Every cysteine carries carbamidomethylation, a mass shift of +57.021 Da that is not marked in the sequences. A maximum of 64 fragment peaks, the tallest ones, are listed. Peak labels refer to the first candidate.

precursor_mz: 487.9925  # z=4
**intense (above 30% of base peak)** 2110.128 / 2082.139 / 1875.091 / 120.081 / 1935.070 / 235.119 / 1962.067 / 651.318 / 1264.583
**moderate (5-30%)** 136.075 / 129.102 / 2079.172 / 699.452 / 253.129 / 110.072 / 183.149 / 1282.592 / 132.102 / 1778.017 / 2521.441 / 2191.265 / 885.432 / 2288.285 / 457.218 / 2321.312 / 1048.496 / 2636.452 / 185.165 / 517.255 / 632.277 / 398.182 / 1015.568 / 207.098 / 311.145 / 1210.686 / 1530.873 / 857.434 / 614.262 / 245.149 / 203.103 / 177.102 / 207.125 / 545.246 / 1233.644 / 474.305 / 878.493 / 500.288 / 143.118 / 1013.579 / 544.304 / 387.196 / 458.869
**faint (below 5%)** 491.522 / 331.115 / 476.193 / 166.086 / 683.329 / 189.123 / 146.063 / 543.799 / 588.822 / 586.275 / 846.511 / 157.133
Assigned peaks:
253.129	y2 +PH
457.218	y4 +GF
651.318	b5
885.432	b7 +PH
1048.496	b8 +Y
1282.592	b10 +FS
517.255	b13 3+ +PIG
235.119	y2-H2O
1264.583	b10-H2O
857.434	a7
398.182	int. PHY
545.246	int. PHYF
632.277	int. PHYFS
110.072	immonium H
120.081	immonium F
136.075	immonium Y
Candidate sequences:
1. RELHDPHYFSPIGFPH (prob. 0.90)
Calculated monoisotopic mass: 1947.9380 Da; Mass error: +1.5 ppm; Bonds covered: 7 of 15; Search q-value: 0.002; From protein: Clusterin (Clu, Q06890); Position in protein: 197-212; Protein's organism: Mus musculus; Observed mass: 1947.941 Da; Residues the ladder does not order: R1-D5, P6-H7, F9-S10, P11-I12, P15-H16

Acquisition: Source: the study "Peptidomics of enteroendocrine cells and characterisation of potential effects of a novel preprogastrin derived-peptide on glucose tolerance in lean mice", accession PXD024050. Source species: Mus musculus. Proteolytic digestion was not part of the sample preparation. Source instrument: Q Exactive.